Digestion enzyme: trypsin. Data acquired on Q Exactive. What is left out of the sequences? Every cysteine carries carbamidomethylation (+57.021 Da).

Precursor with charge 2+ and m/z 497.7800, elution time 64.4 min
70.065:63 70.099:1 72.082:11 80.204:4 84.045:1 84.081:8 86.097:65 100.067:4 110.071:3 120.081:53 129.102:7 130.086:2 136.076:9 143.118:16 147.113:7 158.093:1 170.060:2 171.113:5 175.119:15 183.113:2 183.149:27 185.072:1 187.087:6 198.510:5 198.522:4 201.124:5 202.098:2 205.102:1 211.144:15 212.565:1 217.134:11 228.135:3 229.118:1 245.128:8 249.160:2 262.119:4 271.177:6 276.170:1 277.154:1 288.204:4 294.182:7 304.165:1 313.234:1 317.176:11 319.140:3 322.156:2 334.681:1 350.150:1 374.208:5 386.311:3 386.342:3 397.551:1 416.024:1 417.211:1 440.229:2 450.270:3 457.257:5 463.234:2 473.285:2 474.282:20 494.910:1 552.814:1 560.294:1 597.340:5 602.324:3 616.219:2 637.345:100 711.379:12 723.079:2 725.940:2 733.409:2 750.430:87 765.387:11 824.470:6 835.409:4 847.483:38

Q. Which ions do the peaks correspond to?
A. Imm-P 70.07 | Imm-L/I 86.10 | Imm-F 120.08 | Imm-Y 136.08 | y1-NH3 158.09 | y1 175.12 | int. PL-CO 183.15 | int. PL 211.14 | a2 217.13 | b2 245.13 | int. LY-CO 249.16 | y2-NH3 271.18 | int. LY 277.15 | y2 288.20 | int. YW-CO 322.16 | int. YW 350.15 | int. PLY 374.21 | y3-NH3 457.26 | int. LYW 463.23 | y3 474.28 | y4 637.35 | y5-NH3 733.41 | y5 750.43 | y6 847.48

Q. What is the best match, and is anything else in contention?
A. FPLYWIR
Estimated probability: 99%
Another precursor seems to contribute: GLINFGVFK (2+), giving y1 147.11 | b2 171.11 | y2 294.18 | y4 450.27 | y5 597.34 | y6 711.38 | y7 824.47